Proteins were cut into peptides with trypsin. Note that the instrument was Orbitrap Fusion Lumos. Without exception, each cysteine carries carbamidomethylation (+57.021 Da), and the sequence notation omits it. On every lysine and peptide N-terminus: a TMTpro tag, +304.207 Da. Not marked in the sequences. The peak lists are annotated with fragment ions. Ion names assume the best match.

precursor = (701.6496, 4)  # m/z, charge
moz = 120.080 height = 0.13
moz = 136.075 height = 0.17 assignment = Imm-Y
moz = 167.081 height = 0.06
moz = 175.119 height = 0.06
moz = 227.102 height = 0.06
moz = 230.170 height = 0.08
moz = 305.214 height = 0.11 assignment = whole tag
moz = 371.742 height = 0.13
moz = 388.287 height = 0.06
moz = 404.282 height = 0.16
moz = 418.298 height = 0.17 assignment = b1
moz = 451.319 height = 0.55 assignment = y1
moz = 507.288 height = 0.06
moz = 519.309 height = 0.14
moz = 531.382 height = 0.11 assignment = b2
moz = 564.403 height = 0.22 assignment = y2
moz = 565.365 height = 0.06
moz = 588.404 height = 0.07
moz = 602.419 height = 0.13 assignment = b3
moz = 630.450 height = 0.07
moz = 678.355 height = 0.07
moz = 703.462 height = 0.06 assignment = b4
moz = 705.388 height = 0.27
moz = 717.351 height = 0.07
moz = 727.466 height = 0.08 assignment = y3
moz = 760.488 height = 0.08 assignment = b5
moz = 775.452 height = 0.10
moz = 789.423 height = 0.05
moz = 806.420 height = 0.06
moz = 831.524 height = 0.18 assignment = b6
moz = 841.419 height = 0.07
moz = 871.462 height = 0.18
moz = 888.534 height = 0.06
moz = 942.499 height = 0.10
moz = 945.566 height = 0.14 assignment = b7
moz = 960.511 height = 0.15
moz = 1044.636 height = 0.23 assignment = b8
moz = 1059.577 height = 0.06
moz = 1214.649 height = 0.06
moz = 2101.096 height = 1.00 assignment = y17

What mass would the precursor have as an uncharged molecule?
Neutral mass: 2802.569 Da; formula: (m/z − 1.00728) × 4.

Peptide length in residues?
Its length is 21 residues.

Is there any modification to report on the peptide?
Yes, the peptide has oxidation on M18.

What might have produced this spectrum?
ILATGANVILTTGGIDDM[+15.9949]YLK
Est. probability: 0.99

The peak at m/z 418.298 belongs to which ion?
m/z 418.298 is due to b1, that is, the first residue (I), charge 1+.

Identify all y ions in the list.
y1, y2, y3 and y17.

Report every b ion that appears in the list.
b1, b2, b3, b4, b5, b6, b7 and b8.

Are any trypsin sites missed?
No site was missed.